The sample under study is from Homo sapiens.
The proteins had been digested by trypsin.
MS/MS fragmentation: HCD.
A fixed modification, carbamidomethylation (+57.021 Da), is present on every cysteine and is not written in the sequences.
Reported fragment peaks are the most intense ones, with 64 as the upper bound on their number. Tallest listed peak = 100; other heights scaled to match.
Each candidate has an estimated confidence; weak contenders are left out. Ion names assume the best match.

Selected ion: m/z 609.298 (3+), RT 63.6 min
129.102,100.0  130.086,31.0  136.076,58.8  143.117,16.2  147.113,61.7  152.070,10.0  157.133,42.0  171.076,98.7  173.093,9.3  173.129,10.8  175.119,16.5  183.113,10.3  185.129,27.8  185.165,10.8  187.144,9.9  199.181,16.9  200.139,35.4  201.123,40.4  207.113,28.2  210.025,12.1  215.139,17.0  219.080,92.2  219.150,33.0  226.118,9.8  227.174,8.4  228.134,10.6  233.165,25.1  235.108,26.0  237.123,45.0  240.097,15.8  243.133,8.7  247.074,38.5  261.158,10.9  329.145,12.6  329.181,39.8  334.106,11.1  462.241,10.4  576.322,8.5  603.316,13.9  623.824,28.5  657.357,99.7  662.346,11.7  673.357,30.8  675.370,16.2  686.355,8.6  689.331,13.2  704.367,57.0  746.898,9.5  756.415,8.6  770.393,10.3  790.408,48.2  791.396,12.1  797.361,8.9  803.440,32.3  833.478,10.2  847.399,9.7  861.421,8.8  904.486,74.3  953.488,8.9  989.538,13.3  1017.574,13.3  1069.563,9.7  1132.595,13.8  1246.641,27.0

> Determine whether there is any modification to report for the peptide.
Yes, it carries deamidation on N1.

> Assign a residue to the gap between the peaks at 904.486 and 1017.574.
Taking the difference yields 113.088, in agreement with leucine or isoleucine (L/I), residue mass 113.084.

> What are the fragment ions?
129.102 y1-H2O, 130.086 y1-NH3, 147.113 y1, 219.080 a2, 247.074 b2, 329.145 VND internal, 329.181 VTQ internal, 334.106 b3, 603.316 y5, 623.824 y11++, 673.357 y12++, 686.355 y6-H2O, 704.367 y6, 746.898 y13++, 790.408 y14++, 803.440 y7, 904.486 y8, 1017.574 y9, 1132.595 y10, 1246.641 y11

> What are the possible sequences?
1. N(deam)MSFVNDLTVTQDGRK, probability 98%

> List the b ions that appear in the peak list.
b2 and b3.

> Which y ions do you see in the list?
y1, y5, y6, y7, y8, y9, y10, y11, y12, y13 and y14.

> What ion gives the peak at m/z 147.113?
That's y1 at m/z 147.113, in other words the last residue (K), charge 1+.

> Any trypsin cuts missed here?
The sequence shows 1: after R15.